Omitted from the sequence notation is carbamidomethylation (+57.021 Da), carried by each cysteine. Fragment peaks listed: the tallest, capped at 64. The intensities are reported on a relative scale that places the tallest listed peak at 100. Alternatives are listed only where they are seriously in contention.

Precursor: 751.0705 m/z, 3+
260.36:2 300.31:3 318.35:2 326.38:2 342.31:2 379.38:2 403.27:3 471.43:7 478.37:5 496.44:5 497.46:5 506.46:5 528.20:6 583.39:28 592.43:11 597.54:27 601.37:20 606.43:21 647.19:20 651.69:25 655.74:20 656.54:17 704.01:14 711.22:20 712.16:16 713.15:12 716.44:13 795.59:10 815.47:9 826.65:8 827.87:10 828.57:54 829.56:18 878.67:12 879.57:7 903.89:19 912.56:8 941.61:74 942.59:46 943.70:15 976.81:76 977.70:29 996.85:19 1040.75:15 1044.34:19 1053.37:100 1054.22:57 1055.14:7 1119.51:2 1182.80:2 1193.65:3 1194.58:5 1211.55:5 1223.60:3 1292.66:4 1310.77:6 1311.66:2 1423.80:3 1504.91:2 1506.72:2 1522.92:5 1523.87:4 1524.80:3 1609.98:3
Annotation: 260.36 is y2; 300.31 is b3; 379.38 is b4-H2O; 471.43 is y8²⁺; 478.37 is b5-H2O; 496.44 is b5; 583.39 is y5-H2O; 597.54 is b11-H2O²⁺ or b6; 601.37 is y5; 606.43 is b11²⁺; 647.19 is b12-H2O²⁺; 651.69 is y17³⁺; 655.74 is b12²⁺; 827.87 is y14²⁺; 828.57 is y7; 829.56 is y7 isotope; 878.67 is y15²⁺; 941.61 is y8; 942.59 is y8 isotope; 976.81 is y17²⁺; 996.85 is b18²⁺; 1040.75 is y9; 1044.34 is b19-H2O²⁺; 1053.37 is b19²⁺; 1193.65 is b11-H2O; 1310.77 is b12; 1311.66 is b12 isotope; 1423.80 is b13; 1504.91 is b14-H2O; 1522.92 is b14; 1523.87 is b14 isotope
Interpretation: EGLPVTADKNWVIVKPDEIQ - 0.99
Modified residues: none
Elemental formula: C102H163N25O32
Theoretical neutral mass: 2250.1896 Da
Precursor mass error: +0.0 ppm
Share of listed intensity explained: 67%
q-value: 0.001
Measured neutral mass: 2250.190 Da
Residues the ladder does not order: E1-L3, P4-V5, A7-W11, P16-E18

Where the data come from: Proteins were proteolysed with trypsin. Mass spectrometer used: LTQ Orbitrap Velos. Fragment masses are of low resolution, good to about 0.5 m/z.